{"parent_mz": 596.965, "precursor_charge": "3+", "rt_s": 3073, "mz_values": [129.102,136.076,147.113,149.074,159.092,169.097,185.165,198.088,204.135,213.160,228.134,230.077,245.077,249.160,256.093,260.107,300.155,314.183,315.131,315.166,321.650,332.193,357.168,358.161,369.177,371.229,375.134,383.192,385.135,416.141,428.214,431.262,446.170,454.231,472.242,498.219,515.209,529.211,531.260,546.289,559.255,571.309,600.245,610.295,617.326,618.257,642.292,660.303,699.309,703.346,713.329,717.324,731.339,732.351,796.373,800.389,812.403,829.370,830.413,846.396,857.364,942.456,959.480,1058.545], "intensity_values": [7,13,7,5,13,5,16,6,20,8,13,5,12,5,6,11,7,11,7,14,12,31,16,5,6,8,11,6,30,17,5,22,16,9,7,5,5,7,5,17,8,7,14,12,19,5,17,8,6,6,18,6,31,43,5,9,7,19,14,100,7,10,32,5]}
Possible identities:
1) MQDAITAVINS(fo)ADVQGK - high
Modifications: formylation on S11
Theoretical neutral mass: 1787.8724 Da
Taxon: Synechocystis sp.
Assignments: y1-H2O 129.102 | y1 147.113 | internal VI-CO 185.165 | y2 204.135 | internal VI 213.160 | internal IN 228.134 | internal NS(fo) 230.077 | b2 260.107 | internal DAI 300.155 | y3-H2O 314.183 | internal QDA 315.131 | y3-NH3 315.166 | y3 332.193 | b3 375.134 | internal NS(fo)AD 416.141 | internal QDAI 428.214 | y4 431.262 | b4 446.170 | a5 531.260 | y5 546.289 | b5 559.255 | y6 617.326 | b6-H2O 642.292 | b6 660.303 | a7 703.346 | b7-H2O 713.329 | b7 731.339 | y7 732.351 | b8-H2O 812.403 | y8-NH3 829.370 | b8 830.413 | y8 846.396 | y9-NH3 942.456 | y9 959.480 | y10 1058.545

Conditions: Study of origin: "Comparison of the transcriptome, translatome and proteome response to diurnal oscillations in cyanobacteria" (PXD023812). The sample under study is from Synechocystis sp. PCC 6803 substr. GT-I. The study asks why oscillating transcription under day-night cycles does not translate into oscillating protein levels in cyanobacteria. Synechocystis sp. PCC 6803 was grown in a turbidostat photobioreactor under an artificial sinusoidal day-night light regime and sampled at five diurnal time points in duplicate. The runs are the shotgun proteomics layer of a transcriptome, translatome and proteome comparison. The sample: strain: PCC 6803 substrain GT-I; material: cells; medium: BG-11; setting: turbidostat photobioreactor, artificial day-night light regime, 7% CO2. The peptides come from proteins digested with trypsin. Peptides were fragmented with HCD and the spectra were recorded on Q Exactive HF.